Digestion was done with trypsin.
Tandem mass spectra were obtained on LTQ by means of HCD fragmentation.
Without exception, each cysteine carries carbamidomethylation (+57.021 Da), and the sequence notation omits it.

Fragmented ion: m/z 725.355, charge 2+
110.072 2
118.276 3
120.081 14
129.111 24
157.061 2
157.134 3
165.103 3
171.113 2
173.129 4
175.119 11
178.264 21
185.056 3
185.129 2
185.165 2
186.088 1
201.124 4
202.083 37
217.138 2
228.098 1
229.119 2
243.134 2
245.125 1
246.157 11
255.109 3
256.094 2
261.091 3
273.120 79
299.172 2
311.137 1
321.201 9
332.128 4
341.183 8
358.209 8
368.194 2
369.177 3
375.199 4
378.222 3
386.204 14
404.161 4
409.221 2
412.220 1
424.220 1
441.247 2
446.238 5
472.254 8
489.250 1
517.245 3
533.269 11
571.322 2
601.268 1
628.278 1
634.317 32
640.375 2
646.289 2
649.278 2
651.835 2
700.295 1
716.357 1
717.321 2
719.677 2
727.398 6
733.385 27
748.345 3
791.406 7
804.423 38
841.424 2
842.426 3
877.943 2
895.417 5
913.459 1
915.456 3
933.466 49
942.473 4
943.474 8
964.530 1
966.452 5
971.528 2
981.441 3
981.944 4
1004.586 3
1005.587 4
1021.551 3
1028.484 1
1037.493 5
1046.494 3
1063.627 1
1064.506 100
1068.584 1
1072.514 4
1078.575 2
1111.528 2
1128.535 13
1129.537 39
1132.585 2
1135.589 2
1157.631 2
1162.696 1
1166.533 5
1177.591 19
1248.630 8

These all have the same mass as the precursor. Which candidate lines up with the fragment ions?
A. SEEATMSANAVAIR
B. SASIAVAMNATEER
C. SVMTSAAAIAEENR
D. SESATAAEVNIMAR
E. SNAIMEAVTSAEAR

E
In terms of matched b and y ions, the counts are 1 for A, 1 for B, 1 for C, 2 for D and 18 for E.

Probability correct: 99%
Assigned peaks: 157.134: internal-AI-CO, 171.113: internal-AV, 173.129: internal-VT-CO, 175.119: y1, 185.056: b2-NH3, 185.129: internal-AI, 186.088: internal-NA, 201.124: internal-VT, 202.083: b2, 245.125: a3, 246.157: y2, 255.109: b3-H2O, 256.094: b3-NH3, 261.091: internal-ME, 273.120: b3, 299.172: internal-NAI, 332.128: internal-MEA, 358.209: a4, 368.194: b4-H2O, 369.177: b4-NH3, 375.199: y3, 386.204: b4, 446.238: y4, 489.250: a5, 517.245: b5, 533.269: y5, 628.278: b6-H2O, 634.317: y6, 646.289: b6, 700.295: b7-NH3, 716.357: parent-H2O 2+, 717.321: b7, 733.385: y7, 804.423: y8, 915.456: y9-H2O, 933.466: y9, 1046.494: y10-H2O, 1064.506: y10, 1177.591: y11, 1248.630: y12